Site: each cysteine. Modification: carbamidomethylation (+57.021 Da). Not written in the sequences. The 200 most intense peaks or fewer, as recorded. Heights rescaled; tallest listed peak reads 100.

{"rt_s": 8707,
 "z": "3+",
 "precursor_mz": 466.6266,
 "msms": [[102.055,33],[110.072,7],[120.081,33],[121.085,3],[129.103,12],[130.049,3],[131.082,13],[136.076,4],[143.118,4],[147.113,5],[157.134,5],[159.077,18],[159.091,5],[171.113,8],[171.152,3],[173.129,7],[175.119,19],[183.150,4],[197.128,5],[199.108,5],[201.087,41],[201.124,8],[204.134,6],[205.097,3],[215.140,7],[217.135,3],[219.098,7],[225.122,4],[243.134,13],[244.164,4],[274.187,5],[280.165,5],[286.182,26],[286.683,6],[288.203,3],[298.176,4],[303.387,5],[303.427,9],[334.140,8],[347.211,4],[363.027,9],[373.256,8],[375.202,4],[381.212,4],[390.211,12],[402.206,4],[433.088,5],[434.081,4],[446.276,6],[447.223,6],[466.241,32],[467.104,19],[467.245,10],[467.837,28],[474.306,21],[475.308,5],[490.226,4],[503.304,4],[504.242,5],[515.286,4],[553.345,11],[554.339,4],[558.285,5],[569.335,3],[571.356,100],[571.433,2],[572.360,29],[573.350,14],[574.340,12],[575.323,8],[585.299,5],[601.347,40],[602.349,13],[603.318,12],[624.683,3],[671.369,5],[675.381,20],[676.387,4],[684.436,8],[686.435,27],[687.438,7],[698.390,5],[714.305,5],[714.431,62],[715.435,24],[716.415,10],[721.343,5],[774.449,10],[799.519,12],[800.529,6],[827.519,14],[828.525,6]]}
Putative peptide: RPLSFLLPTVVR
Confidence: 99%
PTMs: none; Calculated monoisotopic mass: 1396.8555 Da; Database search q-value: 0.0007; Taxon: Homo sapiens; Measured neutral mass: 1396.858 Da; Residues whose order the peaks leave open: R1-F5
Annotation: 175.119 -> y1, 274.187 -> y2, 373.256 -> y3, 474.306 -> y4, 571.356 -> y5, 286.182 -> y5(2+), 684.436 -> y6, 601.347 -> b5, 714.431 -> b6, 827.519 -> b7, 553.345 -> y5-18, 573.350 -> a5, 686.435 -> a6, 799.519 -> a7, 171.113 -> internal-PT-28, 173.129 -> internal-LS-28, 199.108 -> internal-PT, 201.124 -> internal-LS, 280.165 -> internal-PLS-18, 298.176 -> internal-PLS, 120.081 -> F immonium, 121.085 -> F immonium M+1, 286.683 -> y5(2+) M+1, 475.308 -> y4 M+1, 572.360 -> y5 M+1, 602.349 -> b5 M+1, 687.438 -> a6 M+1, 715.435 -> b6 M+1, 800.529 -> a7 M+1, 828.525 -> b7 M+1

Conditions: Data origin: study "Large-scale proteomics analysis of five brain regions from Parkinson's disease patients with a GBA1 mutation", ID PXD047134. Sample: Homo sapiens. The sample: material: brain tissue; clinical group: idiopathic Parkinson's disease. Enzyme: trypsin. The spectra come from Q Exactive HF, and fragmentation was by HCD.